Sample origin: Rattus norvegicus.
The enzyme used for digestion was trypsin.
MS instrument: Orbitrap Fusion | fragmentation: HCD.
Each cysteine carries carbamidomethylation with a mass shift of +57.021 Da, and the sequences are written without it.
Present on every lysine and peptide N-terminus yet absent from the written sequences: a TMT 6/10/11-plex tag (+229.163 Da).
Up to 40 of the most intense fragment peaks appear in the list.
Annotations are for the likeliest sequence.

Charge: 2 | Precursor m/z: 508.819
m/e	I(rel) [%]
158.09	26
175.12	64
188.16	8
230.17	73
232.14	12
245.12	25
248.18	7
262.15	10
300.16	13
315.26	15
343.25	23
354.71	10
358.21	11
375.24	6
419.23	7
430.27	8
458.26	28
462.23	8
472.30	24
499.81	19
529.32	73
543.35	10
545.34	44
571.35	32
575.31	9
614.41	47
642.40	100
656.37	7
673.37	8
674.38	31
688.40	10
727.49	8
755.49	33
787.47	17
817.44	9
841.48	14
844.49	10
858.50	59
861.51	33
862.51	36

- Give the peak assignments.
  175.12 [y1 +R]; 262.15 [y2 +S]; 375.24 [y3 +L]; 545.34 [y5 +GL]; 674.38 [y6 +E]; 343.25 [b1 +L]; 472.30 [b2 +E]; 529.32 [b3 +G]; 642.40 [b4 +L]; 755.49 [b5 +L]; 158.09 [y1-NH3]; 245.12 [y2-NH3]; 358.21 [y3-NH3]; 656.37 [y6-H2O]; 315.26 [a1]; 614.41 [a4]; 727.49 [a5]; 499.81 [p-H2O^2+]; 300.16 [int. EGL]; 230.17 [intact tag]

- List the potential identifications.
  #1 LEGLLSR: 99%

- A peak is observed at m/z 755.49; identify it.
  It is b5 at m/z 755.49: the first 5 residues (LEGLL), charge 1+.

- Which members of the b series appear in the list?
  b1, b2, b3, b4 and b5.

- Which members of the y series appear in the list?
  y1, y2, y3, y5 and y6.